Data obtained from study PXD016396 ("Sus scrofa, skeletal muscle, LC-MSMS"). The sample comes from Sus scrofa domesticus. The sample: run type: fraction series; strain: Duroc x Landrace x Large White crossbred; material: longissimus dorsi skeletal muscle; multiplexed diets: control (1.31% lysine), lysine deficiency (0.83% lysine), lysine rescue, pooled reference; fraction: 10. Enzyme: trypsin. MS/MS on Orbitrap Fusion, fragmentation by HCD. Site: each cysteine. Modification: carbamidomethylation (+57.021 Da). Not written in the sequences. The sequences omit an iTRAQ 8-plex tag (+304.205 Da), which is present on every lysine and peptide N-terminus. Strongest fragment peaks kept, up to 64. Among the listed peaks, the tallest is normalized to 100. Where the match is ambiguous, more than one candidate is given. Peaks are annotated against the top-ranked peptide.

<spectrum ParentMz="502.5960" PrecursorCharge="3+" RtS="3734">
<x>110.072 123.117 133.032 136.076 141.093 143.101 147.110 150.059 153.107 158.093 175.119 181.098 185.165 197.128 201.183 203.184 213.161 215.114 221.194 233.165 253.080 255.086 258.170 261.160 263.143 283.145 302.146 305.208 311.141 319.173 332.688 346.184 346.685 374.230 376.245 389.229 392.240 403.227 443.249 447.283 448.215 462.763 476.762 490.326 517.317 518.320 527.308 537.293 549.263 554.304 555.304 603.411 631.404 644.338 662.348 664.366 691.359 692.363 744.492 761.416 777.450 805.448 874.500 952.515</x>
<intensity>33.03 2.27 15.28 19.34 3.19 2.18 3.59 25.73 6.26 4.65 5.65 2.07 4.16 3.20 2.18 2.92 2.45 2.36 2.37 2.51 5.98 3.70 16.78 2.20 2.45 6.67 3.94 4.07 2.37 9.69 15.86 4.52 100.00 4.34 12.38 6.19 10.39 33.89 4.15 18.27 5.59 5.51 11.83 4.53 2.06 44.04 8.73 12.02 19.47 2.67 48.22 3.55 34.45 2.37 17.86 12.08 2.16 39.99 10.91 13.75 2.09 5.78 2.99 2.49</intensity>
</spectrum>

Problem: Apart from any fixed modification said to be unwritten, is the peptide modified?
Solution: No.

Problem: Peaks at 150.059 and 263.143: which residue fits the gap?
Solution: The two peaks differ by 113.084; this matches leucine or isoleucine (L/I), residue mass 113.084.

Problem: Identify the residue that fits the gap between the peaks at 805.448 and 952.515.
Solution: The step is 147.067; phenylalanine (F) has residue mass 147.068 and matches it.

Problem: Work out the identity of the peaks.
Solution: y1 +M 150.059 | y2 +I 263.143 | b1 +S 392.240 | b2 +Y 555.304 | b3 +H 692.363 | b3²⁺ 346.685 | b4 +I 805.448 | b4²⁺ 403.227 | b5 +F 952.515 | b5²⁺ 476.762 | y8-NH3²⁺ 549.263 | b2-H2O 537.293 | a2 527.308 | a3 664.366 | a4 777.450 | IF-CO internal 233.165 | IF internal 261.160 | imm H 110.072 | imm Y 136.076

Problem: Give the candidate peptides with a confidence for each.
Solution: SYHIFYQIM
Chance of being right: 99%
Alternative assignments: nothing close

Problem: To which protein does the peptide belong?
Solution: Myosin-4 (MYH4, Q9TV62), residues 285 to 293 (not unique: other genes encoding it, 10).

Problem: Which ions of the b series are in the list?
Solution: b1, b2, b3, b4 and b5.

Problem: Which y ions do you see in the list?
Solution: y1 and y2.

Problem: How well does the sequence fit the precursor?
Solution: m/z calculated: 502.5970. Resulting error: -2.0 ppm.